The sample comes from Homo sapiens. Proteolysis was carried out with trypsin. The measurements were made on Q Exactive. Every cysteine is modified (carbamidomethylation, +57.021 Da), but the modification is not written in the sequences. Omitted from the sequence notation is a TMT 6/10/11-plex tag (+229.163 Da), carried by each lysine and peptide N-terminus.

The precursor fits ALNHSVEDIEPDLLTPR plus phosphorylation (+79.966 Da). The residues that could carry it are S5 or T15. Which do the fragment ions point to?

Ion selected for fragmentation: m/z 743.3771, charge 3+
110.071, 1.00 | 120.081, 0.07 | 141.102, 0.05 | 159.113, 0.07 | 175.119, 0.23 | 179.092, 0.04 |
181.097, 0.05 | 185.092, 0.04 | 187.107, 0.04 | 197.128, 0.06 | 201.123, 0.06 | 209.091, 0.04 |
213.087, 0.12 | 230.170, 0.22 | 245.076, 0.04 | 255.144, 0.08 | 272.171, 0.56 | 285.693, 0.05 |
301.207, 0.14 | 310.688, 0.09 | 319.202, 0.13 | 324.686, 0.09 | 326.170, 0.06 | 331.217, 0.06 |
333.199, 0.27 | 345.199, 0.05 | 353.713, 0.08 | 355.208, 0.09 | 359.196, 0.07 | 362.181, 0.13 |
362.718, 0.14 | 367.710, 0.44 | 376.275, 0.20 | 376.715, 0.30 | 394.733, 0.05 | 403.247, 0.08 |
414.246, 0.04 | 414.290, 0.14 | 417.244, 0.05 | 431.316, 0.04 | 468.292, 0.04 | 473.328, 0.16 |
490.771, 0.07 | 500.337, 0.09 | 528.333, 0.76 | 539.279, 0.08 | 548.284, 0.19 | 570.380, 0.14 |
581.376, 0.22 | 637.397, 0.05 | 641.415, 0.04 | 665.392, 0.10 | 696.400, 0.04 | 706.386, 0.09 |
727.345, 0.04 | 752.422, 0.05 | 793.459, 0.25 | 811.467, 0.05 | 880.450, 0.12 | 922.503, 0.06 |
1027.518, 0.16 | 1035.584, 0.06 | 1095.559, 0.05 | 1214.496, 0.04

site: T15 | peptide: ALNHSVEDIEPDLLT(ph)PR. Checked against b5^2 at 376.715, b7^2 at 490.771 and b8^2 at 548.284: T15 fits, no fit for S5.

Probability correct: 99%
Fragment matches: imm(H) at 110.071; int SV-CO at 159.113; y1 at 175.119; int PD-CO at 185.092; int SV at 187.107; int PD at 213.087; intact tag at 230.170; int ED at 245.076; y2-NH3 at 255.144; y2 at 272.171; b1 at 301.207; b4-NH3^2 at 324.686; int PDL at 326.170; b4^2 at 333.199; y3-H3PO4 at 355.208; b5-H2O^2 at 367.710; b5^2 at 376.715; b2 at 414.290; b6-H2O^2 at 417.244; y4-H3PO4 at 468.292; b7^2 at 490.771; a3 at 500.337; b3 at 528.333; b8-H2O^2 at 539.279; b8^2 at 548.284; y5-H3PO4 at 581.376; a4 at 637.397; b4 at 665.392; y6-H3PO4 at 696.400; b5 at 752.422; y7-H3PO4 at 793.459; y8-H3PO4 at 922.503; y9-H3PO4 at 1035.584; b8 at 1095.559